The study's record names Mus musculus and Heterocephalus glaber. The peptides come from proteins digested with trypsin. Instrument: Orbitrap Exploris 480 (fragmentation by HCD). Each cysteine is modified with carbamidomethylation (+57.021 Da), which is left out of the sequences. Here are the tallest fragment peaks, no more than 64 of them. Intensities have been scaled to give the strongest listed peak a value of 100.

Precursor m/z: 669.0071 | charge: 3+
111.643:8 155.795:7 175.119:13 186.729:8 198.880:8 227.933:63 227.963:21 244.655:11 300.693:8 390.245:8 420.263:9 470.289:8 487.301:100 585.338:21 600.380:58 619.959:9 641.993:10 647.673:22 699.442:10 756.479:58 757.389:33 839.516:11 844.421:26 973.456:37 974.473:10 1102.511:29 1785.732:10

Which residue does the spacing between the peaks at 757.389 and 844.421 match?
The spacing of 87.032 matches serine (S), whose residue mass is 87.032.

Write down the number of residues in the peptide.
18 amino acid residues.

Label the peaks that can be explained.
487.301  y4
756.479  y7
600.380  y5
973.456  b9
757.389  b7
1102.511  b10
844.421  b8
647.673  prec-CH4SO^3
585.338  b5
175.119  y1
839.516  y8-CH4SO
699.442  y6
390.245  y3
300.693  y5^2

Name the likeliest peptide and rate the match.
1) RVTLDGDSEEM[+15.9949]GVIPSKR - 0.99

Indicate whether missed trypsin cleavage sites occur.
2 altogether: after R1 and K17.

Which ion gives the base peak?
m/z: 487.301 | Ion: y4 | Description: the last 4 residues (PSKR), charge 1+

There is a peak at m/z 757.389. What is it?
At m/z 757.389: b7, corresponding to the first 7 residues (RVTLDGD), charge 1+.

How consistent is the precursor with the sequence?
We calculate m/z 669.0055, so the error is +2.4 ppm.